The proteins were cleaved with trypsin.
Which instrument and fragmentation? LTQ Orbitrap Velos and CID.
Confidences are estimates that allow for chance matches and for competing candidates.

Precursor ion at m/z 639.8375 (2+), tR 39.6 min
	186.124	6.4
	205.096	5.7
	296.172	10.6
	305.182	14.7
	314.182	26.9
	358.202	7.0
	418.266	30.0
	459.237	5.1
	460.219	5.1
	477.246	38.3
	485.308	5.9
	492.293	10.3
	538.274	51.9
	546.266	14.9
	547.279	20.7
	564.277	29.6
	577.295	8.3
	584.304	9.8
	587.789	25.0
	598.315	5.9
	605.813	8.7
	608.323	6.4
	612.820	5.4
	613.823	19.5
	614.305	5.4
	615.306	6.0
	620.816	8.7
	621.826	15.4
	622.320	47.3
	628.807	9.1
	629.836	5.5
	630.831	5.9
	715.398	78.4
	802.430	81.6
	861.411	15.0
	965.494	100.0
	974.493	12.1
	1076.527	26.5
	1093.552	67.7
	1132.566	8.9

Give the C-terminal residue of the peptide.
The residue is lysine (K).

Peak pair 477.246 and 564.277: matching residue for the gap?
The gap equals 87.031 and corresponds to serine (S), which has a residue mass of 87.032.

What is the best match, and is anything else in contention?
GKQYSPAEISAK
Confidence in the match: near certain, 99%
Other possibilities: n/a

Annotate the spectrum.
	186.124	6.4 b2
	205.096	5.7 ?
	296.172	10.6 b3-H2O
	305.182	14.7 y3
	314.182	26.9 b3
	358.202	7.0 y7++
	418.266	30.0 y4
	459.237	5.1 b4-H2O
	460.219	5.1 b4-NH3
	477.246	38.3 b4
	485.308	5.9 ?
	492.293	10.3 ?
	538.274	51.9 y10-H2O++
	546.266	14.9 b5-H2O
	547.279	20.7 y10++
	564.277	29.6 b5
	577.295	8.3 ?
	584.304	9.8 ?
	587.789	25.0 ?
	598.315	5.9 ?
	605.813	8.7 ?
	608.323	6.4 ?
	612.820	5.4 ?
	613.823	19.5 ?
	614.305	5.4 ?
	615.306	6.0 ?
	620.816	8.7 ?
	621.826	15.4 ?
	622.320	47.3 ?
	628.807	9.1 ?
	629.836	5.5 ?
	630.831	5.9 precursor-H2O++
	715.398	78.4 y7
	802.430	81.6 y8
	861.411	15.0 b8
	965.494	100.0 y9
	974.493	12.1 b9
	1076.527	26.5 y10-NH3
	1093.552	67.7 y10
	1132.566	8.9 b11

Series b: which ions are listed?
b2, b3, b4, b5, b8, b9 and b11.

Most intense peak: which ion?
The peak at m/z 965.494 is assigned to y9, which represents the last 9 residues (YSPAEISAK), charge 1+.